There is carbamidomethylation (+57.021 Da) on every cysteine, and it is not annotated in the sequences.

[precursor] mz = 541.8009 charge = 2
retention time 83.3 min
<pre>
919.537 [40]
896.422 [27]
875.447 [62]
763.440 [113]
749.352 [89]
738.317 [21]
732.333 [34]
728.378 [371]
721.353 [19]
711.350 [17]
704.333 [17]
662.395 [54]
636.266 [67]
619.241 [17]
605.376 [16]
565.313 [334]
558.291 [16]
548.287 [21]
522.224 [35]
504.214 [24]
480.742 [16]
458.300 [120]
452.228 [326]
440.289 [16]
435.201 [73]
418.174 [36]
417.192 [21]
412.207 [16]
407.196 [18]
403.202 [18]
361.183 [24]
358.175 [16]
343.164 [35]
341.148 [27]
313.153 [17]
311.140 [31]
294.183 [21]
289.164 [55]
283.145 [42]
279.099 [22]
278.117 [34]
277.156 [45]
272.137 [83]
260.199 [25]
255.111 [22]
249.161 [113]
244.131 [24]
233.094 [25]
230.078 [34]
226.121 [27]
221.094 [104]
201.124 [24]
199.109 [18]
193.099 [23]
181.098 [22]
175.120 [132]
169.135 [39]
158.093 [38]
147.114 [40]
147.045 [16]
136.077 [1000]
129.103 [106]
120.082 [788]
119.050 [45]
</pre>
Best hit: YGVTGFPTIK (99%)
Modified residues: none; Chemical formula: C52H79N11O14; Calculated mass: 1081.5808 Da; Cleavages seen: 8 of 9; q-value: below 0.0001; Source protein: protein disulfide-isomerase (A0A8R1WL22)
Ions assigned: 147.11 (y1); 260.20 (y2); 458.30 (y4); 605.38 (y5); 662.40 (y6); 763.44 (y7); 919.54 (y9); 221.09 (b2); 129.10 (y1-H2O); 440.29 (y4-H2O); 294.18 (y5-H2O++); 403.20 (b4-H2O); 193.10 (a2); 181.10 (int. PT-H2O); 199.11 (int. PT); 201.12 (int. VT); 120.08 (imm F); 136.08 (imm Y)
Another precursor seems to contribute: YDKDNLFYIYNR (3+), giving 175.12 (y1); 279.10 (b2); 289.16 (y2); 407.20 (b3); 452.23 (y3); 522.22 (b4); 565.31 (y4); 636.27 (b5); 728.38 (y5); 749.35 (b6); 875.45 (y6); 896.42 (b7)

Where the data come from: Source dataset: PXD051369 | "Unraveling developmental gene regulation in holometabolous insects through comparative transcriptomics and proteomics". The specimen is from Bombyx mori. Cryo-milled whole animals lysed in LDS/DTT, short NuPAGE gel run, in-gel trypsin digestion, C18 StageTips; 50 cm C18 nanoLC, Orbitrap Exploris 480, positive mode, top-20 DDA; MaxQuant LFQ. Sample conditions: material: whole animal; time: egg, freshly laid (white); stage: egg. The protein sample was treated with trypsin for digestion. Fragmentation: HCD; instrument: Orbitrap Exploris 480.